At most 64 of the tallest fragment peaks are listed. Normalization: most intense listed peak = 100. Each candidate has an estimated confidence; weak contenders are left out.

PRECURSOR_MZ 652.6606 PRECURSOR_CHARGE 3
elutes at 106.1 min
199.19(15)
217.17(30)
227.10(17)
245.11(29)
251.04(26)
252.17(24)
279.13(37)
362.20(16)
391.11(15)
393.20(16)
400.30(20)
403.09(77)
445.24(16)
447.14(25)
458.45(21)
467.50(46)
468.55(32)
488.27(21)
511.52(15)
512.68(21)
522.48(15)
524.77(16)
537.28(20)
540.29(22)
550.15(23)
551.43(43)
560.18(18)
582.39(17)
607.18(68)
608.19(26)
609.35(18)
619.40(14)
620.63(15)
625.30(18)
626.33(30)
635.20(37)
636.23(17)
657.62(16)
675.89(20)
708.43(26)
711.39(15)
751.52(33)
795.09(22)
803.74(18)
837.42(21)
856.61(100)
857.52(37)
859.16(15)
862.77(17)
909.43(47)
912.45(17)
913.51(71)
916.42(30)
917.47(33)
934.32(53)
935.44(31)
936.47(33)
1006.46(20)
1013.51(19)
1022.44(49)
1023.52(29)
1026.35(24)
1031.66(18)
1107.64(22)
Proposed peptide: SDYKSTLNLPETGFPMR
ID confidence: confident
Next best: -
PTMs: none; Chemical formula: C86H134N22O28S; Mass error: +7.2 ppm; Share of listed intensity explained: 30%; Bond coverage: 6 of 16; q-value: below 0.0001; From protein: Isoleucine--tRNA ligase (ileS, Q8XA49); Residues: 2-18; Organism: Escherichia coli; Neutral mass: 1954.960 Da
Annotation:
mz,ion
403.09,y3
467.50,y8++
550.15,y4
551.43,b10-H2O++
560.18,b10++
607.18,y5
608.19,y5 iso1
837.42,y7
909.43,b8
934.32,y8
935.44,y8 iso1
1022.44,b9
1023.52,b9 iso1

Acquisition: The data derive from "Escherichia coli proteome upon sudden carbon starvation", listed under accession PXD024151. The sample originates from Escherichia coli. Sample details: material: cells. The peptides come from proteins digested with trypsin. Fragment spectra were generated by CID and measured on LTQ Orbitrap Elite. Fragment m/z values are accurate only to about 0.5.